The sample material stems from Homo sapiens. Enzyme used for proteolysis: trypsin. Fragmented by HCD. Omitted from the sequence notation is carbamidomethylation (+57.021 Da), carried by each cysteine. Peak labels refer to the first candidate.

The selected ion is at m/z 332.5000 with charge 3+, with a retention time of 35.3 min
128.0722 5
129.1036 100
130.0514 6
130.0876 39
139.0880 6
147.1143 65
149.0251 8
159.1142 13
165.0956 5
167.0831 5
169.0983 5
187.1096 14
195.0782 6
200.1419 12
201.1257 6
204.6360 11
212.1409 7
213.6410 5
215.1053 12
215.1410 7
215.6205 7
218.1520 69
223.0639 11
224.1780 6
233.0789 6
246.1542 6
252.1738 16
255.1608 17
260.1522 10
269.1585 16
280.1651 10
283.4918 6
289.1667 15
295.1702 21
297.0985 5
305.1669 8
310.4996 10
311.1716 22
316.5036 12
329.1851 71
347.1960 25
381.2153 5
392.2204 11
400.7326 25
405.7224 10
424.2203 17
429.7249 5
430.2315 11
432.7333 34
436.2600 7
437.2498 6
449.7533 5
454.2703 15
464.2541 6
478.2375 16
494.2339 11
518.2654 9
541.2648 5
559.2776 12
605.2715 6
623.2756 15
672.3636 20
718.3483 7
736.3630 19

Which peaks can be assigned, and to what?
147.1143,y1
218.1520,y2
347.1960,y3
494.2339,y4
623.2756,y5
736.3630,y6
432.7333,y7(2+)
129.1036,y1-H2O
130.0876,y1-NH3
200.1419,y2-H2O
201.1257,y2-NH3
329.1851,y3-H2O
165.0956,y3-H2O(2+)
430.2315,y4-CH4SO
559.2776,y5-CH4SO
605.2715,y5-H2O
672.3636,y6-CH4SO
718.3483,y6-H2O
400.7326,y7-CH4SO(2+)
424.2203,y7-NH3(2+)
311.1716,precursor-CH4SO(3+)
518.2654,int(KLEM(ox))

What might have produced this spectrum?
  MKLEM(ox)EAK: high, 90%